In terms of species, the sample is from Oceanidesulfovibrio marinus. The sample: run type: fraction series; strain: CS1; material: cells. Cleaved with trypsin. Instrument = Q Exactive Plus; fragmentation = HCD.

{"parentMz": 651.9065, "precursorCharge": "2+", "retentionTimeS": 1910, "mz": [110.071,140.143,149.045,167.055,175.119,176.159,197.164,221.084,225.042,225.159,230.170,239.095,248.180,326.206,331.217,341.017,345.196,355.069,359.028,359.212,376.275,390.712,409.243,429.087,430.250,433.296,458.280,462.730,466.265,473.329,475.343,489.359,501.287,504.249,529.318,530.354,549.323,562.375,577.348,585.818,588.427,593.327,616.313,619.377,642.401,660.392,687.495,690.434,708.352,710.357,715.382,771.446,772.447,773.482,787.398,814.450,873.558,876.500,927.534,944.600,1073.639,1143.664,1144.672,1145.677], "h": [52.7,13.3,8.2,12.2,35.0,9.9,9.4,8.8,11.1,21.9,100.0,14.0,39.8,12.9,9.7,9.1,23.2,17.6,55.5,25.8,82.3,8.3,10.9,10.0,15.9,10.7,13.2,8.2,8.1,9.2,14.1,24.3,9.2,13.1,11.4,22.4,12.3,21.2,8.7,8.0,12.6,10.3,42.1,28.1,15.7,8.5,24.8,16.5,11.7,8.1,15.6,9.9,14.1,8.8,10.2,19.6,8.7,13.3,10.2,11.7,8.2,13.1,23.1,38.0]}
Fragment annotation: y1 +K[+229.1629] = 376.275; y2 +L = 489.359; y3 +V = 588.427; y4 +V = 687.495; y6 +AD = 873.558; y7 +A = 944.600; b1 +[+229.1629]-E = 359.212; b2 +A = 430.250; b3 +A = 501.287; b4 +D = 616.313; b5 +V = 715.382; b6 +V = 814.450; b7 +L = 927.534; a1 = 331.217; cleaved tag = 230.170
Potential peptides:
1. [+229.1629]-EAADVVLK[+229.1629] - 0.99
Mods: a TMT 6/10/11-plex tag on the N-terminus and a TMT 6/10/11-plex tag on K8
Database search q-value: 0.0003
Order taken from the database: none